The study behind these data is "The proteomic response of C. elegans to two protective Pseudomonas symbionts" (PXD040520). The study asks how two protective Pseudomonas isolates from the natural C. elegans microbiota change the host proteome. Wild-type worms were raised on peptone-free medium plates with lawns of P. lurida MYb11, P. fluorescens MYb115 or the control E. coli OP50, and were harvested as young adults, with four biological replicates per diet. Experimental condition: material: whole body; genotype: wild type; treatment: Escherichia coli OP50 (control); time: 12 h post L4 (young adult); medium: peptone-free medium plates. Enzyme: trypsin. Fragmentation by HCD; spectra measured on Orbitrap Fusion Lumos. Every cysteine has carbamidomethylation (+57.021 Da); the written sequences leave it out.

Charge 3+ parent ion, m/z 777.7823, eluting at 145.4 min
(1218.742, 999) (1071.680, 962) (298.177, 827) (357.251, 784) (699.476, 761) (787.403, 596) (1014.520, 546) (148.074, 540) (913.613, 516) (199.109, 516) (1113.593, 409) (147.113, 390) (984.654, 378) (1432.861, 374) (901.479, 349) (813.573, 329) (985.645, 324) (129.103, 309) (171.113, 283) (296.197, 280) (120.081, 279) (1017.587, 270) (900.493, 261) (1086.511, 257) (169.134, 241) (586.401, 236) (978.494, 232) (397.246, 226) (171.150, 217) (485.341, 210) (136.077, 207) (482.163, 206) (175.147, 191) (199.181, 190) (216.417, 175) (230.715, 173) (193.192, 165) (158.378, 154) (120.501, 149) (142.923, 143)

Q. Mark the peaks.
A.
  120.081 immonium F
  129.103 y1-H2O
  147.113 y1
  171.113 a2
  199.109 b2
  296.197 int. PVV
  298.177 b3
  357.251 y3
  397.246 b4
  485.341 y4
  586.401 y5
  699.476 y6
  787.403 b7
  900.493 b8
  913.613 y8
  984.654 y9
  1014.520 b9
  1017.587 y18^2
  1071.680 y10
  1113.593 b10
  1218.742 y11

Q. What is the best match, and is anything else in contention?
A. TPVVFENINVFSATILTKPIK
Probability correct: 99%